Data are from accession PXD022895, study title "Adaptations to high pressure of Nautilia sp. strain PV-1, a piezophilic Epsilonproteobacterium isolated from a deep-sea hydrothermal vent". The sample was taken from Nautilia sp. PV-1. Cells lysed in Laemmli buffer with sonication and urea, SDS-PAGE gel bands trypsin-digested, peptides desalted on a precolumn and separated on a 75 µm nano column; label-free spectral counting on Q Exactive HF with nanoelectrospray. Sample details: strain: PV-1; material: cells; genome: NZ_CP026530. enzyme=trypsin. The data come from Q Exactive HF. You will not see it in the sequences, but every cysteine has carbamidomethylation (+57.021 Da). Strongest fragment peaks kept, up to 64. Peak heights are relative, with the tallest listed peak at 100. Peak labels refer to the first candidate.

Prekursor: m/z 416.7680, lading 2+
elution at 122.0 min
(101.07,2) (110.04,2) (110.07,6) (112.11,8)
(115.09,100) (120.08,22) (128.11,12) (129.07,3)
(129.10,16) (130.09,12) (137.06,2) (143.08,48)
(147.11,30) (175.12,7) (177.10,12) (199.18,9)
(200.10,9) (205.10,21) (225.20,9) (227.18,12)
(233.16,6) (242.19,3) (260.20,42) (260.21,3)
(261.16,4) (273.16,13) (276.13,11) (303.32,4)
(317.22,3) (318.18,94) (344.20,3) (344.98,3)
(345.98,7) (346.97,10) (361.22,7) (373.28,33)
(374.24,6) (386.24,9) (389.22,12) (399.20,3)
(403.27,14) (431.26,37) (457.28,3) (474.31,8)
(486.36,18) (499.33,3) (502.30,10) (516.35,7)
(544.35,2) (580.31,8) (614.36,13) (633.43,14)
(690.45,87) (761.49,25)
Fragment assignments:
* 147.11 = y1 +K
* 260.20 = y2 +L
* 373.28 = y3 +L
* 486.36 = y4 +L
* 633.43 = y5 +F
* 317.22 = y5++
* 690.45 = y6 +G
* 761.49 = y7 +A
* 143.08 = b2 +AA
* 200.10 = b3 +G
* 129.10 = y1-H2O
* 130.09 = y1-NH3
* 242.19 = y2-H2O
* 115.09 = a2
* 101.07 = int AG-CO
* 129.07 = int AG
* 177.10 = int GF-CO
* 199.18 = int LL-CO
* 205.10 = int GF
* 227.18 = int LL
* 233.16 = int FL-CO
* 261.16 = int FL
* 276.13 = int AGF
* 318.18 = int GFL
* 374.24 = int FLL
* 389.22 = int AGFL
* 431.26 = int GFLL
* 120.08 = imm. F
Leading candidate: AAGFLLLK
Estimated confidence: 99%
Modified residues: none
Molecular formula: C41H69N9O9
Calculated monoisotopic mass: 831.5218 Da
Mass error: -0.5 ppm
Bonds covered: 7 of 7
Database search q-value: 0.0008
Order not shown by the fragments: none